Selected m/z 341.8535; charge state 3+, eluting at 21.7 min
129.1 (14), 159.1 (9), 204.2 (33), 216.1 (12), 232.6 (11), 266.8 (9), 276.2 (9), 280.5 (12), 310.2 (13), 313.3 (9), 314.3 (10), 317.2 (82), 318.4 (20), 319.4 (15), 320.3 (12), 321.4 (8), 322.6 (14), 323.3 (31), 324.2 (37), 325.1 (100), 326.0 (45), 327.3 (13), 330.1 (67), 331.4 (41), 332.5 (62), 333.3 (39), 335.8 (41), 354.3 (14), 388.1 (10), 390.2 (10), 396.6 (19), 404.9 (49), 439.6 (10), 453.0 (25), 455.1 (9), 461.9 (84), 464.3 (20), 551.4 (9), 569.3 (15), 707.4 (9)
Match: TNKESFIGK, 99%
Mass error: -1.0 ppm
Share of listed intensity explained: 39%
Cleavages seen: 7 of 8
Annotation: 129.1 = y1-H2O+, 159.1 = y3++, 204.2 = y2+, 216.1 = b2+, 232.6 = y4++, 276.2 = y5++, 317.2 = y3+, 335.8 = prec-H2O+++, 354.3 = b6++, 404.9 = y7++, 439.6 = b8++, 461.9 = y8++, 464.3 = y4+, 551.4 = y5+, 707.4 = b6+

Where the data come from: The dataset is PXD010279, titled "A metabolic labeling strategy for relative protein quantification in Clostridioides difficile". Material from Clostridioides difficile 630 was analysed. Recorded for this sample: strain: 630Δerm; material: cells; extract: cytosolic protein fraction; medium: brain heart infusion (BHI) complex medium; time: early stationary phase; internal standard: 15N-labelled cells grown on 15N-CDCM. The sample was digested using trypsin. Spectra from LTQ Orbitrap Velos, fragmentation method CID. MS2 resolution: low (0.5 m/z tolerance).